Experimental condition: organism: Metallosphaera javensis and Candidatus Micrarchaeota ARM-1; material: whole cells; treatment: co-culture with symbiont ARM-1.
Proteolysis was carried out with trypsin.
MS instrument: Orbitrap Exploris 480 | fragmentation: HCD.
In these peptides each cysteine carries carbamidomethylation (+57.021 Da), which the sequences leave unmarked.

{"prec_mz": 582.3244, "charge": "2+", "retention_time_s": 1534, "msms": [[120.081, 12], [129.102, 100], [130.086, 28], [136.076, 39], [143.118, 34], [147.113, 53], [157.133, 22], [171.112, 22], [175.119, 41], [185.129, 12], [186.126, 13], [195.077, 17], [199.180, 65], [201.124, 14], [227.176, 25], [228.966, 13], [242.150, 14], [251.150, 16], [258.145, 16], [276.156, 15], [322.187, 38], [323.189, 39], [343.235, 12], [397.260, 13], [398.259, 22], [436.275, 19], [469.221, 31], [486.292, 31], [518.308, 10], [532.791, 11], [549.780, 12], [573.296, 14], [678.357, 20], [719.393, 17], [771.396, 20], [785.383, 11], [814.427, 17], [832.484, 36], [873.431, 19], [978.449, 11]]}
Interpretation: VAAAHIDPIEK
Reliability: almost certain, 99%
PTMs: none; Elemental formula: C52H86N14O16; Monoisotopic mass: 1162.6346 Da; Precursor mass error: -0.3 ppm; Intensity explained: 39%; Bonds covered: 6 of 10; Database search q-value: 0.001; Neutral mass: 1162.634 Da
Identified fragments:
m/z 129.10: y1-18
m/z 147.11: y1
m/z 322.19: int. AHI
m/z 143.12: a2
m/z 486.29: y4
m/z 130.09: y1-17
m/z 171.11: b2
m/z 678.36: b7
m/z 258.15: y2-18
m/z 276.16: y2
m/z 242.15: b3
m/z 532.79: y10^2